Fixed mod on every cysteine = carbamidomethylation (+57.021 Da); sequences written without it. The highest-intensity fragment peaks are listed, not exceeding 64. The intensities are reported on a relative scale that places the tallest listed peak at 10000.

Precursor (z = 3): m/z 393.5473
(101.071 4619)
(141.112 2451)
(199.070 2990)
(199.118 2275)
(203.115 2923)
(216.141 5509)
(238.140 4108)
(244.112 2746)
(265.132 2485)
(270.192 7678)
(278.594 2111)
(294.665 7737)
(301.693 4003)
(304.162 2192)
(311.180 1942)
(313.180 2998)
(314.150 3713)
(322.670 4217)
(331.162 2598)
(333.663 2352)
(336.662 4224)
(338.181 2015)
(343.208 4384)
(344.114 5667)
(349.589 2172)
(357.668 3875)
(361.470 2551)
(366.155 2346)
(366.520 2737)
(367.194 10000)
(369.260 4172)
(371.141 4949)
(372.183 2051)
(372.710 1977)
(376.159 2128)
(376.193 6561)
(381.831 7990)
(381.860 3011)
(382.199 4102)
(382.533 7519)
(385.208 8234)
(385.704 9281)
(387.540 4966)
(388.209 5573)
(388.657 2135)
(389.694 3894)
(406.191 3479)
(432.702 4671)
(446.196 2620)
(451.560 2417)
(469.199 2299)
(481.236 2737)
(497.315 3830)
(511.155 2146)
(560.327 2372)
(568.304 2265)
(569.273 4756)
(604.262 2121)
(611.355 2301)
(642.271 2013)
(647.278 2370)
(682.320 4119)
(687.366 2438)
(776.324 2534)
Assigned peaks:
101.071 immonium Q
270.192 b2
367.194 y3
369.260 b3
387.540 prec-H2O+++
481.236 y4
497.315 b4
611.355 b5
682.320 y6
Rank 1: RIVQNSNGYK
Assignment confidence: secure, 99%
Modified residues: none | Chemical formula: C50H83N17O16 | Theoretical neutral mass: 1177.6204 Da | Source protein: UDP-glucose 6-dehydrogenase (UGDH, O60701) | Taxon: Homo sapiens | Stretches of unproven order: R1-I2, G8-K10

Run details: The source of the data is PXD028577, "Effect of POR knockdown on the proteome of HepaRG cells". Source organism: Homo sapiens. Proteomic effects of CRISPR/Cas9-mediated POR knockdown in the human hepatic cell line HepaRG were studied. Two independent POR knockdown lines were compared with a vector control line using label-free LC-MS/MS, with three biological replicates each. Sample details: strain: HepaRG; material: differentiated HepaRG cells. Protease for the digest: trypsin. The instrument in this experiment was 6550 iFunnel Q-TOF LC/MS.